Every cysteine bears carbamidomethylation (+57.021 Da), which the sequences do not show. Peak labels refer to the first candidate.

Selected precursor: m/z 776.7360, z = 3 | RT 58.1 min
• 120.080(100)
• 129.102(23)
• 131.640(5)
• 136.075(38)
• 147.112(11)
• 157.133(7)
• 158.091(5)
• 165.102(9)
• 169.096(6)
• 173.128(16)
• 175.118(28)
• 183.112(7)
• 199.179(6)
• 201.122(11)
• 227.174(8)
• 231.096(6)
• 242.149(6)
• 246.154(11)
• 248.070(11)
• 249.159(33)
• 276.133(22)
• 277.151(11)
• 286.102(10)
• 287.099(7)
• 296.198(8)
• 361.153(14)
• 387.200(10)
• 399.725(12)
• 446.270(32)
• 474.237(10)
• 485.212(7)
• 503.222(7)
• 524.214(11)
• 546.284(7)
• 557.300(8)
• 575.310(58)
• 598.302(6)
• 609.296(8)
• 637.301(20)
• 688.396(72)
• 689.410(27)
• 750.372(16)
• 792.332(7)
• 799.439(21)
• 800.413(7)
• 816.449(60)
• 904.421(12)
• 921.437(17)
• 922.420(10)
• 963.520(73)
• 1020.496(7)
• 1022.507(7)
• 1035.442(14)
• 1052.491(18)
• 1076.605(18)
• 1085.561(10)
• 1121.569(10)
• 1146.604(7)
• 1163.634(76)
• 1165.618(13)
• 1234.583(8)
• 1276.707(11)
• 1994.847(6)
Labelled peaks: 120.080 (F immonium) | 136.075 (Y immonium) | 158.091 (y1-NH3) | 173.128 (int(IS-CO)) | 175.118 (y1) | 183.112 (int(IS-H2O)) | 199.179 (int(II-CO)) | 201.122 (int(IS)) | 227.174 (int(II)) | 242.149 (int(QI)) | 246.154 (y2) | 248.070 (int(SC)) | 249.159 (a2) | 276.133 (int(FQ)) | 277.151 (b2) | 361.153 (int(SCI)) | 399.725 (y7-H2O++) | 446.270 (y4) | 474.237 (int(SCII)) | 524.214 (b4) | 557.300 (y5-H2O) | 575.310 (y5) | 637.301 (b5) | 688.396 (y6) | 750.372 (b6) | 799.439 (y7-NH3) | 816.449 (y7) | 904.421 (b8-NH3) | 921.437 (b8) | 963.520 (y8) | 1035.442 (b9-NH3) | 1052.491 (b9) | 1076.605 (y9) | 1146.604 (y10-NH3) | 1163.634 (y10) | 1234.583 (b11-H2O) | 1276.707 (y11)
Rank 1: LYSCIIGNMISLFQIESLAR 99%
Modifications: only the fixed ones; Source protein: Cytoskeleton-associated protein 5 (CKAP5, Q14008); Protein's organism: Homo sapiens; Measured neutral mass: 2327.186 Da; Order not shown by the fragments: L1-Y2, S3-C4, G7-N8, S17-L18

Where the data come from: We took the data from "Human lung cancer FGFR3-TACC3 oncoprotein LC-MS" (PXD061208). Source species: Homo sapiens. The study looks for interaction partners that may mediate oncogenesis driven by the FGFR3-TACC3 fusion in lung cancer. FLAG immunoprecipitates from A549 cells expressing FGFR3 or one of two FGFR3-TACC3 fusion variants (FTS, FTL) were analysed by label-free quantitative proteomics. Conditions of this sample: strain: A549; material: cell lysate immunoprecipitate; extract: anti-FLAG immunoprecipitation. enzyme=trypsin. Instrument = Orbitrap Exploris 480; fragmentation = HCD.